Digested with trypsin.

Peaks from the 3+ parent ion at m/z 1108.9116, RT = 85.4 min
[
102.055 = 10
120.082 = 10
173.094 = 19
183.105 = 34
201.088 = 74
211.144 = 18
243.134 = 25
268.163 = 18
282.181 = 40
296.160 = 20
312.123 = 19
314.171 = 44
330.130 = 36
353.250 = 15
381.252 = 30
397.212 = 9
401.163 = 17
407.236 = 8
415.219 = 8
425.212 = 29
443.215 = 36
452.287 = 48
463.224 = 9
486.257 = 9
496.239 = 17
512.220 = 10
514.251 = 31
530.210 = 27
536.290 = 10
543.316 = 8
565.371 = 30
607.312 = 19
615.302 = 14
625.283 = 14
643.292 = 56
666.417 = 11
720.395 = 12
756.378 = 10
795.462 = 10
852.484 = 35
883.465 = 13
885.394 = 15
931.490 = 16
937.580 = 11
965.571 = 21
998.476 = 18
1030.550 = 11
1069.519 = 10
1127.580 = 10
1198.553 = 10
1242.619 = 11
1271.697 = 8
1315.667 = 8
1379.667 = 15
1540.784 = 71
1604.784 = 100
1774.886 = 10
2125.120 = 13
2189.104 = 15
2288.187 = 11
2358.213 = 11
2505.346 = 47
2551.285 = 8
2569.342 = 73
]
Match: EAIEAEIPLAVAITEGIPQHDMLYIAEM(ox)LK (99%)
Modifications: oxidation on M28
Calculated mass: 3323.7033 Da
Share of listed intensity explained: 72%
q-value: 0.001
Precursor neutral mass: 3323.713 Da
Residues the ladder does not order: E1-A2, P8-A10, A12-E15, G16-I17, P18-Q19, M22-L23, A26-E27, M28-K30
Interpreted peaks:
[
102.055 = 10 (a1)
120.082 = 10 (unassigned)
173.094 = 19 (a2)
183.105 = 34 (unassigned)
201.088 = 74 (b2)
211.144 = 18 (IP internal)
243.134 = 25 (IE internal)
268.163 = 18 (unassigned)
282.181 = 40 (PLA internal)
296.160 = 20 (b3-H2O)
312.123 = 19 (unassigned)
314.171 = 44 (b3)
330.130 = 36 (EAE internal)
353.250 = 15 (unassigned)
381.252 = 30 (PLAV internal)
397.212 = 9 (EGIP internal)
401.163 = 17 (unassigned)
407.236 = 8 (y3)
415.219 = 8 (a4)
425.212 = 29 (unassigned)
443.215 = 36 (b4)
452.287 = 48 (PLAVA internal)
463.224 = 9 (unassigned)
486.257 = 9 (a5)
496.239 = 17 (b5-H2O)
512.220 = 10 (unassigned)
514.251 = 31 (b5)
530.210 = 27 (unassigned)
536.290 = 10 (unassigned)
543.316 = 8 (y5-CH4SO)
565.371 = 30 (PLAVAI internal)
607.312 = 19 (y5)
615.302 = 14 (a6)
625.283 = 14 (b6-H2O)
643.292 = 56 (b6)
666.417 = 11 (unassigned)
720.395 = 12 (y6)
756.378 = 10 (b7)
795.462 = 10 (unassigned)
852.484 = 35 (unassigned)
883.465 = 13 (y7)
885.394 = 15 (unassigned)
931.490 = 16 (unassigned)
937.580 = 11 (unassigned)
965.571 = 21 (unassigned)
998.476 = 18 (unassigned)
1030.550 = 11 (unassigned)
1069.519 = 10 (unassigned)
1127.580 = 10 (y9)
1198.553 = 10 (unassigned)
1242.619 = 11 (y10)
1271.697 = 8 (unassigned)
1315.667 = 8 (y11-CH4SO)
1379.667 = 15 (y11)
1540.784 = 71 (y13-CH4SO)
1604.784 = 100 (y13)
1774.886 = 10 (y15)
2125.120 = 13 (unassigned)
2189.104 = 15 (y19)
2288.187 = 11 (y20)
2358.213 = 11 (unassigned)
2505.346 = 47 (y23-CH4SO)
2551.285 = 8 (unassigned)
2569.342 = 73 (y23)
]